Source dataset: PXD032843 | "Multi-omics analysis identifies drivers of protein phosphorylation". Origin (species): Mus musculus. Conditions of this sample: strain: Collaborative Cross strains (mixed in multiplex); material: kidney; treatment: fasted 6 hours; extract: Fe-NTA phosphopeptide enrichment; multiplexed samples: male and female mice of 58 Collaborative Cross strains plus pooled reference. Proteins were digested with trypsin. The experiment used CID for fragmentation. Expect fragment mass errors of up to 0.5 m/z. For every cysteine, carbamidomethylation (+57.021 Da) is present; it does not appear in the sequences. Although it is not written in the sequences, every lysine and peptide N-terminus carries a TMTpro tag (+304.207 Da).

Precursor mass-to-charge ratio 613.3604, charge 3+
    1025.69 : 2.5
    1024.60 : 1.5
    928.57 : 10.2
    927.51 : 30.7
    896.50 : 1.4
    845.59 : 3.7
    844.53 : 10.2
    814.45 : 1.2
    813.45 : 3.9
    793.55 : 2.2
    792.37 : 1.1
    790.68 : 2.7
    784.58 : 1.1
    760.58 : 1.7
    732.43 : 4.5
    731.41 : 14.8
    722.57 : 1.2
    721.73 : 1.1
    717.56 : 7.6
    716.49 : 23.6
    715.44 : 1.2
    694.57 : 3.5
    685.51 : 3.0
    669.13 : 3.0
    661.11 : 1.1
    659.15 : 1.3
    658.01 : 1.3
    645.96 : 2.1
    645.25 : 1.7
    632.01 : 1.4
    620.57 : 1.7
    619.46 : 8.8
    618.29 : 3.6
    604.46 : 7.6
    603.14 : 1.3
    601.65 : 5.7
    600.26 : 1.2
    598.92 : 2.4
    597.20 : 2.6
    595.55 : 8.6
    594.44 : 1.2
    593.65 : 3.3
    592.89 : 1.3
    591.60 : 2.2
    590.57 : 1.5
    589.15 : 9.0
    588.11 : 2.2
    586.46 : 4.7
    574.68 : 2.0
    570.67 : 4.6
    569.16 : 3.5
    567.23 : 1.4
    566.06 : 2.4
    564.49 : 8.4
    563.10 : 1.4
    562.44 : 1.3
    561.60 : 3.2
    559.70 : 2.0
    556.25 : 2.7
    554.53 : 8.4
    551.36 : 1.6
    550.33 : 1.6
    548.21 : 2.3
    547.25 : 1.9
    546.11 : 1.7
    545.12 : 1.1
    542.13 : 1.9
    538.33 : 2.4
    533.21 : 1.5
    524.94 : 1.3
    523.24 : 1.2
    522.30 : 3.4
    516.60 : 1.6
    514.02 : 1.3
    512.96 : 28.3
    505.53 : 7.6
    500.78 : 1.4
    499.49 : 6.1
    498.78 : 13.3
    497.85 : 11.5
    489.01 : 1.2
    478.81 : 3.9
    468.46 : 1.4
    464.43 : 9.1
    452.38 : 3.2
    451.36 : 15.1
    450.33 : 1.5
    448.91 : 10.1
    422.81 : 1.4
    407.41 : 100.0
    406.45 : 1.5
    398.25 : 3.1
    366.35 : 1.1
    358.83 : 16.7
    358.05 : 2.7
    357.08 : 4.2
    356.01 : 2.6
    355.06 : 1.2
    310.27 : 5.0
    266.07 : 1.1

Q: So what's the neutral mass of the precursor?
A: In daltons, 1837.059, from (m/z − 1.00728) × 3.

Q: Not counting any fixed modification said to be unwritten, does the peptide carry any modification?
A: Affirmative: phosphorylation on T6.

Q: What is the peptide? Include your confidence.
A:
* LEAIIT[+79.9663]PPPAK (near certain, 99%)

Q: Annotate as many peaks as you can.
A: {"y5++": 407.41, "b6-H3PO4+": 927.51, "b7-H3PO4++": 512.96, "y4+": 716.49, "y4++": 358.83, "y1+": 451.36, "b4+": 731.41, "y6++": 497.85, "b6-H3PO4+ M+1": 928.57, "b5+": 844.53, "y6-H3PO4++": 448.91, "b6-H3PO4++": 464.43, "y3+": 619.46, "y7++": 554.53, "y4+ M+1": 717.56, "b4+ M+1": 732.43, "y5+": 813.45, "b5+ M+1": 845.59, "b10++": 694.57, "y2+": 522.30, "y1+ M+1": 452.38, "b6+": 1025.69, "y3+ M+1": 620.57, "y5+ M+1": 814.45, "y2+ M+1": 523.24}

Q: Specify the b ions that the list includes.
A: b4, b5, b6 and b10.